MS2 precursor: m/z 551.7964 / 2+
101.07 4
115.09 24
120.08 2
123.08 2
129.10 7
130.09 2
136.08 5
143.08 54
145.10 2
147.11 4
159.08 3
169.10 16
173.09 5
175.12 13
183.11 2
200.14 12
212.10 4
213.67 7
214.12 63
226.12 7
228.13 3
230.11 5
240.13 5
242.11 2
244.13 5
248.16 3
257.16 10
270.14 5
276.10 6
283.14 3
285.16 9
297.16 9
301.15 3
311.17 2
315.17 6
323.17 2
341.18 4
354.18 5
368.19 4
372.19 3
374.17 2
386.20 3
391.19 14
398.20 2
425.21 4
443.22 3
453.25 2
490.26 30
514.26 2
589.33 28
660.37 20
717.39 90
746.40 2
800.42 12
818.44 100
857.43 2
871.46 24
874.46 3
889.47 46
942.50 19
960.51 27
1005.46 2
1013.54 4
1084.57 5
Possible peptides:
1) AAAATGAVVSER - confident
Modifications: none; Elemental formula: C45H79N15O17; Theoretical neutral mass: 1101.5778 Da; Mass error: +0.4 ppm; Intensity explained: 83%; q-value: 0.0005; Protein: Serpin B12 (SERPINB12, Q96P63); Protein positions: 359-370; Protein's organism: Homo sapiens; Cleavage: one end was not made by the enzyme; Residues whose order the peaks leave open: S10-E11
Peak labels:
115.09 → a2
143.08 → b2
145.10 → int AT-28
159.08 → int TG
173.09 → int AT
175.12 → y1
212.10 → int ATG-18
214.12 → b3
226.12 → int AAT-18
228.13 → int GAV
230.11 → int ATG
244.13 → int AAT
257.16 → a4
285.16 → b4
301.15 → int AATG
315.17 → int AAAT
368.19 → b5-18
374.17 → y3-17
386.20 → b5
391.19 → y3
425.21 → b6-18
443.22 → b6
490.26 → y4
514.26 → b7
589.33 → y5
660.37 → y6
717.39 → y7
800.42 → y8-18
818.44 → y8
871.46 → y9-18
889.47 → y9
942.50 → y10-18
960.51 → y10
1013.54 → y11-18

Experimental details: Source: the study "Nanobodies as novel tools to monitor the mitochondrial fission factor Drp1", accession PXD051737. organism=Homo sapiens. Recorded for this sample: strain: U2OS; material: cell lysate pull-down (bound fraction); extract: nanotrap immunoprecipitation. Proteins were subjected to digestion with trypsin. Measured on Q Exactive HF. The peak lists were processed by MaxQuant, which moves fragments of known charge to their 1+ m/z.